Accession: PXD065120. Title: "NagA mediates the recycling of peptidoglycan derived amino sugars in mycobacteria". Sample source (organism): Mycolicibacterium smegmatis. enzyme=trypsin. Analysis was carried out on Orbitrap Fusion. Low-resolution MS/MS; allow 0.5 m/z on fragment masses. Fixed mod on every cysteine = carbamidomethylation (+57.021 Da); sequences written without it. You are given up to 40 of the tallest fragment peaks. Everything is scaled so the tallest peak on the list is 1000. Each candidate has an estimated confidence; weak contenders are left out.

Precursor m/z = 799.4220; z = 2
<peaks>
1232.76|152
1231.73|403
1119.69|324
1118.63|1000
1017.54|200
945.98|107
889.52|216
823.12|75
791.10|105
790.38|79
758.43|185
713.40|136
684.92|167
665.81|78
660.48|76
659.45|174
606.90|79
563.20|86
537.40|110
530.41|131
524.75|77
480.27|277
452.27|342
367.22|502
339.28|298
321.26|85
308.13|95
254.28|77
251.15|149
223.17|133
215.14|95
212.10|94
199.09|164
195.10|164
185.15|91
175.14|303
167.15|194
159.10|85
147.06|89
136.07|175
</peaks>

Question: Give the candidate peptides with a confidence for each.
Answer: {"ATGHITQMVELIER": "very high, 99%"}

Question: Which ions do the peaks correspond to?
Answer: 175.14 -> y1, 212.10 -> b3-H2O, 339.28 -> a4, 367.22 -> b4, 452.27 -> a5, 480.27 -> b5, 530.41 -> y4, 563.20 -> b6-H2O, 659.45 -> y5, 660.48 -> y5 M+1, 684.92 -> y11++, 713.40 -> y12++, 758.43 -> y6, 790.38 -> p-H2O++, 889.52 -> y7, 1017.54 -> y8, 1118.63 -> y9, 1119.69 -> y9 M+1, 1231.73 -> y10, 1232.76 -> y10 M+1

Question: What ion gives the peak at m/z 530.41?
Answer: m/z: 530.41 | Ion: y4 | Description: the last 4 residues (LIER), charge 1+

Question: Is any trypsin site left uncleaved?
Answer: Zero missed sites.